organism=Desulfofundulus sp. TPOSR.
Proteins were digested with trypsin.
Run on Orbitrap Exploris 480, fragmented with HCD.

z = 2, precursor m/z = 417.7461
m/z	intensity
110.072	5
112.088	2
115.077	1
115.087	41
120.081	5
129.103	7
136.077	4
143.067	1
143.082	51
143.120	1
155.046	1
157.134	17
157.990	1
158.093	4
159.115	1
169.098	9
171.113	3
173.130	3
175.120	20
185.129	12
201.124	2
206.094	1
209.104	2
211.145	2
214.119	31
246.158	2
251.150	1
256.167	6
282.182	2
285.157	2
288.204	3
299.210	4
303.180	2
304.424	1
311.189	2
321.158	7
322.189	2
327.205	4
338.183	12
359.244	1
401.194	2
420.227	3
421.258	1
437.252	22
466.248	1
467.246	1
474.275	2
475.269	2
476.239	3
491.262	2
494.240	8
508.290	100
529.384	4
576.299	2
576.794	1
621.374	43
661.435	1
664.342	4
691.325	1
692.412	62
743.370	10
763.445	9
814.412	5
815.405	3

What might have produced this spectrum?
{"AAALAVYR": "99%"}

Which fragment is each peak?
immonium R-NH3 (112.088); a2 (115.087); immonium Y (136.077); b2 (143.082); internal AV-CO (143.120); internal AL-CO (157.134); y1-NH3 (158.093); internal AV (171.113); y1 (175.120); internal AL (185.129); b3 (214.119); internal AAL (256.167); a4 (299.210); y5++ (311.189); y2-NH3 (321.158); b4 (327.205); y2 (338.183); y3-NH3 (420.227); y3 (437.252); y4-NH3 (491.262); y4 (508.290); y5 (621.374); y6 (692.412); y7 (763.445)

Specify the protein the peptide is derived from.
UvrABC system protein C (uvrC, A0A1M6C3B0, Desulfofundulus thermosubterraneus), residues 608 to 615.

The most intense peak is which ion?
Ion y4 is the peak at m/z 508.290: the last 4 residues (AVYR), charge 1+.

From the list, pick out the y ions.
y1, y2, y3, y4, y5, y6 and y7.

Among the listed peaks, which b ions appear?
b2, b3 and b4.